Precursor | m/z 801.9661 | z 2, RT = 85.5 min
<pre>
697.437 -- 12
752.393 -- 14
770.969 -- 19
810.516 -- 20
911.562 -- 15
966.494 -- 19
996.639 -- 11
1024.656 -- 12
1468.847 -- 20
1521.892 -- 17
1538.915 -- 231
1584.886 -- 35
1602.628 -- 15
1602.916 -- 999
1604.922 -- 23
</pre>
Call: RIVSQLLTLM[Oxidation]DGLK
Estimated confidence: good
Modifications: oxidation on M10
Monoisotopic mass: 1601.9175 Da
Precursor error: +0.1 ppm
Share of listed intensity explained: 72%
Taxon: Homo sapiens
Precursor neutral mass: 1601.918 Da
Order not shown by the fragments: R1-L6, M10-K14
Peak assignments:
mz,ion
697.437,b6
810.516,b7
911.562,b8
1024.656,b9
1602.916,precursor

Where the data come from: The material is from Homo sapiens. Sample conditions: material: esophageal biopsy. Proteolytic enzyme: trypsin. MS instrument: timsTOF Pro 2.